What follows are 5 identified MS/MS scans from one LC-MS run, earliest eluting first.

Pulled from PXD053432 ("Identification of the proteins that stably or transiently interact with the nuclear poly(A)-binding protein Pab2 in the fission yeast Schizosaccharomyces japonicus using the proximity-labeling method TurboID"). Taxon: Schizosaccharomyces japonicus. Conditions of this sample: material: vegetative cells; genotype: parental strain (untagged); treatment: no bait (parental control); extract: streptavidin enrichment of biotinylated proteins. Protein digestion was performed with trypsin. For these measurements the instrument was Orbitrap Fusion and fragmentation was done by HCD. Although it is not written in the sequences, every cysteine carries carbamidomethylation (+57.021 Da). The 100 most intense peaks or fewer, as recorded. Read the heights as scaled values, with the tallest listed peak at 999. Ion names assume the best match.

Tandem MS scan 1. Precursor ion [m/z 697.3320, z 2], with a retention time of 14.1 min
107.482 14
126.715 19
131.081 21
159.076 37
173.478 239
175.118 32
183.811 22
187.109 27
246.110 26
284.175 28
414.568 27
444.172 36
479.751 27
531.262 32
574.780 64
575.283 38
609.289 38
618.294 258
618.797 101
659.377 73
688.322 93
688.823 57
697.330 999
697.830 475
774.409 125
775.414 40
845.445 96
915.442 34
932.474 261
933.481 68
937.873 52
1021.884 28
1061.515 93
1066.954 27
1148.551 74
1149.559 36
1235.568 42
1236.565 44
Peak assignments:
m/z 175.118: y1
m/z 659.377: y5
m/z 774.409: y6
m/z 845.445: y7
m/z 932.474: y8
m/z 1061.515: y9
m/z 531.262: y9^2
m/z 1148.551: y10
m/z 574.780: y10^2
m/z 1235.568: y11
m/z 618.294: y11^2
m/z 159.076: b2
m/z 246.110: b3
m/z 915.442: y8-NH3
m/z 609.289: y11-H2O^2
m/z 444.172: b5-H2O
m/z 131.081: a2
m/z 688.322: precursor-H2O^2
m/z 697.330: precursor^2
m/z 575.283: y10^2 13C
m/z 618.797: y11^2 13C
m/z 688.823: precursor-H2O^2 13C
m/z 697.830: precursor^2 13C
m/z 775.414: y6 13C
m/z 933.481: y8 13C
m/z 1149.559: y10 13C
m/z 1236.565: y11 13C
Leading candidate: SASSESADNELKR
Chance of being right: 0.99
Molecular formula: C54H92N18O25; Mass error: +1.0 ppm

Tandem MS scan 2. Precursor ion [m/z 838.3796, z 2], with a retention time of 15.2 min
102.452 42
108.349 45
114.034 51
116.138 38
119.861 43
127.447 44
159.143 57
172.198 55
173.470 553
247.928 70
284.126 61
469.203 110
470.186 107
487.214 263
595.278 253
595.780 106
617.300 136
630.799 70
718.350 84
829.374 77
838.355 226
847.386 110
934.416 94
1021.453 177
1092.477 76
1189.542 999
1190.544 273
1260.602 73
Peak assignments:
m/z 617.300: y7
m/z 718.350: y8
m/z 847.386: y9
m/z 934.416: y10
m/z 1021.453: y11
m/z 1092.477: y12
m/z 1189.542: y13
m/z 595.278: y13^2
m/z 1260.602: y14
m/z 630.799: y14^2
m/z 487.214: b5
m/z 829.374: b9
m/z 284.126: b3-H2O
m/z 469.203: b5-H2O
m/z 470.186: b5-NH3
m/z 595.780: y13^2 13C
m/z 1190.544: y13 13C
Leading candidate: ATENAPASSETGAAAGDR
Chance of being right: 0.90
Molecular formula: C65H106N22O30; Mass error: +0.1 ppm

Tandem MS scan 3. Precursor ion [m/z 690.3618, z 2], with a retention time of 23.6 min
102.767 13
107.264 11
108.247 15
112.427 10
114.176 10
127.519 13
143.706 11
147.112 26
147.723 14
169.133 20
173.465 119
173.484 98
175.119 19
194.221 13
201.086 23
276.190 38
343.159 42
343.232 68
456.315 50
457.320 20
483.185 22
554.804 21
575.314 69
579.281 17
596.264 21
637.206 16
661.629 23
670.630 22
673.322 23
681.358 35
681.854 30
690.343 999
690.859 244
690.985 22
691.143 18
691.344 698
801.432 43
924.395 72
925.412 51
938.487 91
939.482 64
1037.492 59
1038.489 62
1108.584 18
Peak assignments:
m/z 147.112: y1
m/z 343.232: y3
m/z 456.315: y4
m/z 801.432: y7
m/z 938.487: y8
m/z 1108.584: y10
m/z 554.804: y10^2
m/z 343.159: b4
m/z 579.281: b6
m/z 924.395: b9
m/z 1037.492: b10
m/z 681.358: precursor-H2O^2
m/z 201.086: int. AE
m/z 457.320: y4 13C
m/z 681.854: precursor-H2O^2 13C
m/z 939.482: y8 13C
m/z 1038.489: b10 13C
Leading candidate: AAEAVHTEDIPVK
Chance of being right: 0.99
Molecular formula: C60H98N16O21; Mass error: -0.1 ppm

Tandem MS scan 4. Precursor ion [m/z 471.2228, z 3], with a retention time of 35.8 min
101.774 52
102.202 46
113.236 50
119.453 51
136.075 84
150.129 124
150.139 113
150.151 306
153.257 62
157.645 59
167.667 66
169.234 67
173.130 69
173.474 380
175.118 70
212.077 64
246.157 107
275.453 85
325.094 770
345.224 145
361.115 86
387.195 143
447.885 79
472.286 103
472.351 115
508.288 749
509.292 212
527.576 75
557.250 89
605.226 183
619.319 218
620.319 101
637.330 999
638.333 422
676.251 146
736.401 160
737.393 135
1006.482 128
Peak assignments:
m/z 175.118: y1
m/z 246.157: y2
m/z 345.224: y3
m/z 508.288: y4
m/z 637.330: y5
m/z 736.401: y6
m/z 605.226: b5
m/z 676.251: b6
m/z 619.319: y5-H2O
m/z 361.115: int. CEA
m/z 136.075: imm Y
m/z 509.292: y4 13C
m/z 620.319: y5-H2O 13C
m/z 638.333: y5 13C
Leading candidate: LDSCEAVEYVAR
Chance of being right: 0.99
Molecular formula: C59H94N16O22S; Mass error: +1.2 ppm

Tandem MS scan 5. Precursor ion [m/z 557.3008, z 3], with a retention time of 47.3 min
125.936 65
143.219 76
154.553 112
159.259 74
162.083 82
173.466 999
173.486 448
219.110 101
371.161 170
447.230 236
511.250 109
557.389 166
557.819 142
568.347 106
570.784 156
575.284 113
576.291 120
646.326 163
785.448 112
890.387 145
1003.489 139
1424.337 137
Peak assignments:
m/z 447.230: y4
m/z 575.284: y5
m/z 646.326: y6
m/z 890.387: y8
m/z 1003.489: y9
m/z 568.347: b6
Leading candidate: GLLNAVVIDEAQTNGR
Chance of being right: 0.90
Molecular formula: C70H120N22O25; Mass error: +0.6 ppm